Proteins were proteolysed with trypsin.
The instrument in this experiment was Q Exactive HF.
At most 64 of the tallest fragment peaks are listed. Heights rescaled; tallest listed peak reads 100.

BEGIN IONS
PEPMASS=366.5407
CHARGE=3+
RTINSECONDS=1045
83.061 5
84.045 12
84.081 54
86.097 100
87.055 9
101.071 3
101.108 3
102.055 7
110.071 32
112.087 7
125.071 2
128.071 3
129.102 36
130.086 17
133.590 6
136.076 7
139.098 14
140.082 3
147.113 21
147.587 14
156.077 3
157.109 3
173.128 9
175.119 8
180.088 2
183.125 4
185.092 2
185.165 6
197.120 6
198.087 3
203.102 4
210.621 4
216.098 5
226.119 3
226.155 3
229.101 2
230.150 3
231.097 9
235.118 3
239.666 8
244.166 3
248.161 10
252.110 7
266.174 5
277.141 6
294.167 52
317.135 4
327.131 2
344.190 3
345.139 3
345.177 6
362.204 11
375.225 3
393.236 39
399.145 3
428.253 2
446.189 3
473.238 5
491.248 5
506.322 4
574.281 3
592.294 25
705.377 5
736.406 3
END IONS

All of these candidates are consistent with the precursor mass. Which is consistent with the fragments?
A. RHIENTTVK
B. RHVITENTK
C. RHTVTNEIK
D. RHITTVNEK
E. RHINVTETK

The peptide is RHVITENTK (B). Matched fragment ions of the b and y series: 3 for A, 12 for B, 3 for C, 3 for D and 4 for E.

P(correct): 0.99
Fragment ions:
  86.097 imm(L/I)
  84.081 imm(K-NH3)
  294.167 b2
  393.236 b3
  129.102 y1-H2O
  110.071 imm(H)
  592.294 y5
  147.113 y1
  130.086 y1-NH3
  147.587 b2 2+
  84.045 imm(E-H2O)
  362.204 y3
  248.161 y2
  87.055 imm(N)
  231.097 int(TE)
  102.055 imm(E)
  112.087 imm(R-NH3)
  345.177 y3-NH3
  197.120 b3 2+
  277.141 b2-NH3
  266.174 a2
  216.098 int(NT)
  473.238 y4-H2O
  705.377 y6
  491.248 y4
  506.322 b4
  203.102 int(TE-CO)
  574.281 y5-H2O
  230.150 y2-H2O
  375.225 b3-H2O
  736.406 b6
  345.139 int(TEN)
  344.190 y3-H2O
  101.108 imm(K)
  198.087 int(NT-H2O)
  446.189 int(TENT)
  327.131 int(TEN-H2O)